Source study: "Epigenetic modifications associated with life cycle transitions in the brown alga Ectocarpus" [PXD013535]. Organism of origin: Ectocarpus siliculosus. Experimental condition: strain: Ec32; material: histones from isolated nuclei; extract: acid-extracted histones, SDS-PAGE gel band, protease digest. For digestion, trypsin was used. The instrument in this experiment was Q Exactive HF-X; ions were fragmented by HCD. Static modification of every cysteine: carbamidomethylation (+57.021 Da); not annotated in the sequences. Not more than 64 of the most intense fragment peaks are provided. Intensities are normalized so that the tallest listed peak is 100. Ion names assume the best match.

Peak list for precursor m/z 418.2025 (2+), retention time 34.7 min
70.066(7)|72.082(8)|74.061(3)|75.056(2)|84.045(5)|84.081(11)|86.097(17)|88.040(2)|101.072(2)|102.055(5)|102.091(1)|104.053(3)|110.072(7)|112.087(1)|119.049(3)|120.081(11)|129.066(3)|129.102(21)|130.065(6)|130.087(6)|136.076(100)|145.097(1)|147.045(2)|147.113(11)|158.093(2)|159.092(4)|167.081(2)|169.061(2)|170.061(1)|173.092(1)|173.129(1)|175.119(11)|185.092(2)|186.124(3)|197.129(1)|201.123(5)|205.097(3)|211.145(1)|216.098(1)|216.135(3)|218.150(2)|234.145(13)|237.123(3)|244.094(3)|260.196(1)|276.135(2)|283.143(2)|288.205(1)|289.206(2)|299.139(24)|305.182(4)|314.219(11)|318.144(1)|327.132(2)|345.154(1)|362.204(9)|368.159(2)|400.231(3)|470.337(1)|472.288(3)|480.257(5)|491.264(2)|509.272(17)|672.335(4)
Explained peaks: imm(K-NH3) = 84.081; internal-GA-CO = 101.072; imm(F) = 120.081; internal-GA = 129.066; y1-H2O = 129.102; y1-NH3 = 130.087; imm(Y) = 136.076; y1 = 147.113; y4-NH3^2 = 173.092; internal-FG = 205.097; internal-GAS = 216.098; y2-H2O = 216.135; y2 = 234.145; internal-FGA = 276.135; a2 = 299.139; y3 = 305.182; b2 = 327.132; y4 = 362.204; internal-YFG = 368.159; y5-H2O = 491.264; y5 = 509.272; y6 = 672.335
Possible peptides:
1. YYFGASK - high
Mods: none | Calculated mass: 834.3912 Da | Mass error: -0.9 ppm | Cleavages seen: 6 of 6 | Protein match: Saccharopine dehydrogenase NADP binding domain-containing protein (Esi_0070_0139, D8LSB2) | Location: 179-185 | Organism: Ectocarpus siliculosus | Observed mass: 834.390 Da